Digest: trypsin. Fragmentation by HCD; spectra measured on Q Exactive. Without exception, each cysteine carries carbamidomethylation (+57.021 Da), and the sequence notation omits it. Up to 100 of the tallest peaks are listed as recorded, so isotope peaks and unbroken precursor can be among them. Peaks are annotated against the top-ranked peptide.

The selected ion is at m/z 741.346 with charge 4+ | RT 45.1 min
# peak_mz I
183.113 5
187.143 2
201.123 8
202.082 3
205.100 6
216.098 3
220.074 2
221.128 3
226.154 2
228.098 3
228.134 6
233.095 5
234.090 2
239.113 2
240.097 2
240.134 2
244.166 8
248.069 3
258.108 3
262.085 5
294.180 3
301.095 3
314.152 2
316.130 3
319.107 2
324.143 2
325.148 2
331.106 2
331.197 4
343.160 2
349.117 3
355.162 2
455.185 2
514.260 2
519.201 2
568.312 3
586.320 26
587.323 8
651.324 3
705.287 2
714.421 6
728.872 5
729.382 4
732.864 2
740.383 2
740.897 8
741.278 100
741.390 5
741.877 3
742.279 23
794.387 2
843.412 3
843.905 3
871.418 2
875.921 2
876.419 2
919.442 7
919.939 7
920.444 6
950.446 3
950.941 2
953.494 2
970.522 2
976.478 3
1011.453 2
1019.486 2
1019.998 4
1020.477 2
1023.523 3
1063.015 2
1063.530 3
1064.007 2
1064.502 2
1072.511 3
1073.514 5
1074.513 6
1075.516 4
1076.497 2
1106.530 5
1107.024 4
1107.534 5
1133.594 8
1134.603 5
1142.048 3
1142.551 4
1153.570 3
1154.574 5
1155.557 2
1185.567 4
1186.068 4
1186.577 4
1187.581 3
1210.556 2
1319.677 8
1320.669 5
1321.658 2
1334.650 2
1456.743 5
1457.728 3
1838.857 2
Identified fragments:
m/z 244.166: y2
m/z 331.197: y3
m/z 586.320: y6
m/z 714.421: y7
m/z 970.522: y9
m/z 1133.594: y10
m/z 1319.677: y11
m/z 1456.743: y12
m/z 728.872: y12^2+
m/z 794.387: y13^2+
m/z 875.921: y14^2+
m/z 919.442: y15^2+
m/z 1019.486: y17^2+
m/z 1063.015: y18^2+
m/z 1106.530: y19^2+
m/z 1142.048: y20^2+
m/z 1185.567: y21^2+
m/z 201.123: b2
m/z 226.154: y2-18
m/z 568.312: y6-18
m/z 953.494: y9-17
m/z 183.113: b2-18
m/z 314.152: b3-18
m/z 205.100: TM-28 internal
m/z 220.074: CS-28 internal
m/z 233.095: TM internal
m/z 234.090: TC-28 internal
m/z 248.069: CS internal
m/z 262.085: TC internal
m/z 301.095: CSA-18 internal
m/z 319.107: CSA internal
m/z 331.106: TCS-18 internal
m/z 343.160: PGTS internal
m/z 349.117: TCS internal
m/z 455.185: MHW internal
m/z 519.201: SYMH internal
m/z 587.323: y6 iso1
m/z 876.419: y14^2+ iso1
m/z 919.939: y15^2+ iso1
m/z 920.444: y15^2+ iso2
m/z 1107.024: y19^2+ iso1
m/z 1107.534: y19^2+ iso2
m/z 1134.603: y10 iso1
m/z 1142.551: y20^2+ iso1
m/z 1186.068: y21^2+ iso1
m/z 1186.577: y21^2+ iso2
m/z 1320.669: y11 iso1
Peptide candidates:
1) VTMTCSASSSISYMHWYQQKPGTSPK [99%]
Elemental formula: C128H196N34O41S3 | Calculated monoisotopic mass: 2961.3459 Da | Intensity explained: 44% | Cleavages seen: 17 of 25 | Observed mass: 2961.355 Da | Residues whose order the peaks leave open: V1-T2, M3-C5, S10-I11, P21-T23, P25-K26